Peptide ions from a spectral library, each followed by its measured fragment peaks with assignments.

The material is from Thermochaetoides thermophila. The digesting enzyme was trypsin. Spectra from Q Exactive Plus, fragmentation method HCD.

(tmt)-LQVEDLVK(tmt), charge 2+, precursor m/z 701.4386
{110.071, 13%};{120.080, 21%};{173.466, 29%};{230.169, 90%} [tag ion];{240.097, 16%};{248.180, 26%};{315.258, 21%} [a1];{333.212, 12%};{343.253, 47%} [b1];{368.156, 13%}
{376.274, 77%} [y1];{471.312, 42%} [b2];{473.326, 13%};{475.343, 24%} [y2];{492.280, 26%};{530.349, 21%};{535.285, 19%};{570.379, 18%} [b3];{587.319, 14%};{588.427, 59%} [y3]
{692.432, 11%} [parent-H2O^2];{692.929, 19%} [parent-NH3^2];{699.425, 23%} [b4];{703.454, 23%} [y4];{749.437, 15%};{793.426, 15%};{814.448, 79%} [b5];{832.498, 33%} [y5];{835.394, 18%};{878.483, 14%}
{927.533, 36%} [b6];{931.564, 25%} [y6];{947.503, 13%};{1026.601, 36%} [b7];{1038.509, 13%};{1059.624, 37%} [y7];{1172.707, 18%};{1244.746, 60%};{1245.747, 76%};{1246.752, 100%}
Chance of being right: 0.99

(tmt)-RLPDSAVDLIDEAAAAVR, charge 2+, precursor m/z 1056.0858
{117.342, 14%};{117.347, 8%};{117.398, 16%};{117.403, 10%};{117.453, 11%};{173.470, 16%};{175.119, 33%} [y1];{230.170, 23%} [tag ion];{248.180, 13%};{298.138, 10%}
{344.248, 15%};{376.274, 9%};{386.270, 25%} [b1];{401.270, 34%};{499.354, 8%} [b2];{509.223, 11%};{558.335, 19%} [y6];{687.377, 60%} [y7];{694.408, 7%} [b4-NH3];{711.434, 75%} [b4]
{712.900, 11%} [b11^2];{777.420, 9%} [b12^2];{786.454, 15%};{812.940, 15%} [b13^2];{848.457, 16%} [b14^2];{883.980, 15%} [b15^2];{919.494, 9%} [b16^2];{969.012, 7%};{970.022, 9%};{1026.572, 9%}
{1028.571, 55%} [y10];{1035.075, 8%};{1047.080, 18%} [parent-H2O^2];{1047.574, 100%} [parent-NH3^2];{1083.597, 48%} [b8];{1260.668, 30%};{1400.735, 39%} [y14];{1424.791, 28%} [b11];{1612.810, 9%} [y16];{1613.814, 10%} [y16 13C]
Chance of being right: 0.99

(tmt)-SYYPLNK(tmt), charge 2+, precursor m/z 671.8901
{110.071, 5%};{136.075, 5%} [Y immonium];{175.119, 5%};{176.159, 7%};{188.159, 5%};{230.170, 59%} [tag ion];{248.180, 16%};{289.207, 7%} [a1];{299.135, 4%};{317.201, 25%} [b1]
{376.275, 27%} [y1];{400.270, 4%};{448.213, 5%};{452.270, 13%} [a2];{480.265, 43%} [b2];{490.318, 19%} [y2];{539.338, 4%};{542.330, 5%};{543.327, 9%};{603.403, 8%} [y3]
{615.333, 24%} [a3];{643.329, 63%} [b3];{643.429, 10%};{662.888, 8%} [parent-H2O^2];{663.384, 15%} [parent-NH3^2];{699.453, 5%};{700.454, 100%} [y4];{825.470, 4%} [a5];{848.437, 4%};{853.465, 8%} [b5]
{863.518, 25%} [y5];{929.486, 5%};{967.505, 7%} [b6];{985.519, 6%};{1026.582, 13%} [y6];{1113.614, 13%};{1167.630, 7%};{1168.627, 7%};{1184.649, 30%};{1185.649, 79%}
Chance of being right: 0.99

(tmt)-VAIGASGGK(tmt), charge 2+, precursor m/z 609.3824
{173.471, 36%};{175.119, 39%};{230.113, 12%};{230.170, 100%} [tag ion];{248.180, 34%};{301.243, 19%} [a1];{329.237, 41%} [b1];{355.068, 22%};{376.275, 37%} [y1];{400.275, 44%} [b2]
{433.296, 12%} [y2];{475.344, 19%};{490.317, 14%} [y3];{513.359, 26%} [b3];{577.348, 16%} [y4];{586.815, 31%};{587.882, 13%};{599.825, 13%};{600.313, 21%};{600.823, 15%}
{629.382, 15%};{641.419, 12%} [b5];{648.388, 13%} [y5];{703.455, 16%};{705.408, 66%} [y6];{728.451, 21%} [b6];{785.473, 13%} [b7];{818.492, 30%} [y7];{832.496, 12%};{889.530, 59%} [y8]
{945.501, 13%};{988.601, 16%};{1059.645, 13%};{1060.654, 37%};{1061.547, 21%};{1061.644, 29%};{1062.662, 57%};{1063.665, 57%};{1064.560, 14%};{1064.655, 16%}
Chance of being right: 0.99

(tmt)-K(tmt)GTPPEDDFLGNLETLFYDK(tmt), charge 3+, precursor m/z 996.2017
{173.469, 100%};{230.170, 33%} [tag ion];{373.251, 15%} [b3^2];{376.275, 60%} [y1];{491.301, 24%} [y2];{504.333, 20%};{534.826, 16%} [b6^2];{592.336, 28%} [b7^2];{627.401, 12%};{633.376, 19%}
{649.852, 79%} [b8^2];{654.364, 46%} [y3];{709.391, 13%};{723.385, 55%} [b9^2];{743.450, 36%};{745.498, 24%} [b3];{761.433, 29%};{779.927, 34%} [b10^2];{801.431, 62%} [y4];{808.440, 39%} [b11^2]
{816.521, 14%};{851.468, 16%};{860.500, 39%};{865.459, 75%} [b12^2];{906.513, 26%};{914.516, 30%} [y5];{922.000, 27%} [b13^2];{959.572, 29%};{960.034, 14%};{975.192, 29%}
{977.547, 40%};{986.528, 22%} [b14^2];{987.028, 33%} [b14^2 13C];{1015.562, 53%} [y6];{1028.546, 24%};{1037.049, 18%} [b15^2];{1076.617, 48%};{1144.602, 32%} [y7];{1189.698, 22%};{1428.755, 21%} [y10]
Chance of being right: 0.99

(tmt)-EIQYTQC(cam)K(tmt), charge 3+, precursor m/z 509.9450
{101.071, 4%} [Q immonium];{110.071, 3%};{133.043, 3%} [C(cam) immonium];{136.075, 45%} [Y immonium];{230.113, 4%} [int(TQ)];{230.170, 15%} [tag ion];{247.107, 6%};{268.656, 4%} [y2^2];{300.681, 5%};{323.680, 9%}
{331.217, 3%} [a1];{344.169, 3%};{359.212, 18%} [b1];{376.275, 37%} [y1];{423.731, 3%};{424.224, 3%};{432.244, 5%};{432.737, 6%};{444.301, 6%} [a2];{472.296, 44%} [b2]
{489.324, 17%};{498.266, 6%};{498.796, 3%};{535.303, 4%};{536.306, 78%} [y2];{538.306, 3%};{572.360, 9%} [a3];{583.868, 3%};{599.353, 4%};{600.355, 100%} [b3]
{646.354, 3%} [y3-H2O];{647.338, 23%} [y3-NH3];{664.364, 39%} [y3];{704.359, 3%};{730.374, 3%};{735.424, 8%} [a4];{763.418, 28%} [b4];{765.413, 13%} [y4];{846.456, 8%} [b5-H2O];{864.467, 6%} [b5]
Chance of being right: 0.99